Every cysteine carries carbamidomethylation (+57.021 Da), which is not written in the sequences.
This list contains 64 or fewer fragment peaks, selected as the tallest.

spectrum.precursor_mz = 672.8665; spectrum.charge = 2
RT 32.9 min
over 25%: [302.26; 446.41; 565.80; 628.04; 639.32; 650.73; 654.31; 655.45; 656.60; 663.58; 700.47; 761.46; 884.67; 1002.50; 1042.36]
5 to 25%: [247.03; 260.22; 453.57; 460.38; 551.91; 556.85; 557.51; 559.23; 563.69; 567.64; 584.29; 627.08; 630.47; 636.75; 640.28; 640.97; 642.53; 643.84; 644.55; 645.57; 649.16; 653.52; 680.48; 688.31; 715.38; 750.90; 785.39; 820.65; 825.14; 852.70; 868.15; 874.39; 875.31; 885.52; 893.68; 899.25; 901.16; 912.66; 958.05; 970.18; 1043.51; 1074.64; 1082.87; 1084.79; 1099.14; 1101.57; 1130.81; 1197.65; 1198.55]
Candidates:
- VDQQLMALEAVK | 99%
Mods: none; Theoretical neutral mass: 1343.7119 Da; Share of listed intensity explained: 30%; Cleavages seen: 8 of 11; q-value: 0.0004; Source protein: 4Fe-4S dicluster domain-containing protein (rsxC, A0A1F2PEX4); Organism: Acetobacterium wieringae
Fragment ions: 446.41: y(4) | 559.23: y(5) | 630.47: y(6) | 761.46: y(7) | 874.39: y(8) | 1002.50: y(9) | 1130.81: y(10) | 565.80: y(10)^2 | 584.29: b(5) | 715.38: b(6) | 899.25: b(8) | 1198.55: b(11) | 663.58: precursor-H2O^2

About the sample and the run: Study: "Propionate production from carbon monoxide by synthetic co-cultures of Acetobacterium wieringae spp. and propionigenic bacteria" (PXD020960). The study's record names Acetobacterium wieringae and Anaerotignum neopropionicum DSM 3847. The sample was digested using trypsin. MS instrument: LTQ Orbitrap | fragmentation: CID. Fragment masses are of low resolution, good to about 0.5 m/z.